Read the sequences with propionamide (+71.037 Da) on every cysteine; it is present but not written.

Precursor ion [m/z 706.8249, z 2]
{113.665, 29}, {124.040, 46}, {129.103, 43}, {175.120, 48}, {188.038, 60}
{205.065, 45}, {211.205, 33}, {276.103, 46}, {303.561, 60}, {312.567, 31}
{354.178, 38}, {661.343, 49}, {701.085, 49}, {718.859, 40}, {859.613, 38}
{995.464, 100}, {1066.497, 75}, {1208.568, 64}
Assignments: 175.12 = y1 +R, 661.34 = y5, 995.46 = y8 +GNY, 1066.50 = y9 +A, 1208.57 = y11 +AA, 205.07 = b2 +GM(+15.99), 276.10 = b3 +A, 354.18 = b5-CH4SO
Possible peptides:
#1 GM(+15.99)AAAGNYAW(+15.99)VNR, probability 0.70
#2 something else, probability 0.30
Observed mass: 1411.635 Da

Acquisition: The sample was obtained from Bos taurus. Protease for the digest: trypsin. The spectra were recorded on Q Exactive HF.